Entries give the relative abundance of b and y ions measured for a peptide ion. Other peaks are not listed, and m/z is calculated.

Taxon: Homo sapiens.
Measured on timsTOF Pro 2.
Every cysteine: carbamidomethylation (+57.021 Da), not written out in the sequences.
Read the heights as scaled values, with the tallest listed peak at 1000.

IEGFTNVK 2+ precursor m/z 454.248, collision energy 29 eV
> 246.181; 323 (y2)
> 360.224; 1000 (y3)
> 461.272; 565 (y4)
> 608.340; 434 (y5)
> 665.362; 636 (y6)
> 794.404; 404 (y7)

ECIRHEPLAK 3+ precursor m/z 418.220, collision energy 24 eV
> 218.150; 443 (y2)
> 331.234; 206 (y3)
> 413.187; 247 (b6++)
> 425.748; 392 (y7++)
> 428.287; 1000 (y4)
> 461.714; 474 (b7++)
> 482.290; 464 (y8++)
> 518.256; 505 (b8++)
> 553.774; 742 (b9++)
> 557.329; 526 (y5)
> 559.266; 732 (b4)
> 562.306; 855 (y9++)
> 696.325; 474 (b5)

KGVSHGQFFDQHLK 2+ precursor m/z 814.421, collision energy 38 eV
> 372.224; 569 (b4)
> 525.314; 1000 (y4)
> 841.432; 373 (b8)
> 934.478; 539 (y7)
> 1119.558; 157 (y9)
> 1231.585; 304 (b11)

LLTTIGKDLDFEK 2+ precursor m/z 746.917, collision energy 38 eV
> 227.175; 547 (b2)
> 328.223; 657 (b3)
> 423.224; 693 (y3)
> 429.271; 241 (b4)
> 538.251; 657 (y4)
> 651.335; 350 (y5)
> 727.471; 73 (b7)
> 766.362; 372 (y6)
> 842.498; 168 (b8)
> 894.457; 161 (y7)
> 951.478; 1000 (y8)
> 955.582; 73 (b9)
> 1064.562; 343 (y9)
> 1070.609; 511 (b10)
> 1165.610; 285 (y10)
> 1217.678; 190 (b11)
> 1266.658; 416 (y11)
> 1346.720; 212 (b12)

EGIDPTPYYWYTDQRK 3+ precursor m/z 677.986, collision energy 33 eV
> 300.155; 93 (b3)
> 431.272; 439 (y3)
> 498.749; 112 (y7++)
> 546.299; 448 (y4)
> 580.280; 738 (y8++)
> 647.347; 626 (y5)
> 661.812; 318 (y9++)
> 710.336; 1000 (b7)
> 710.338; 748 (y10++)
> 760.862; 505 (y11++)
> 809.388; 448 (y12++)
> 810.410; 748 (y6)
> 866.902; 411 (y13++)
> 873.399; 215 (b8)
> 923.444; 215 (y14++)
> 996.490; 523 (y7)
> 1159.553; 224 (y8)
> 1322.616; 234 (y9)
> 1419.669; 271 (y10)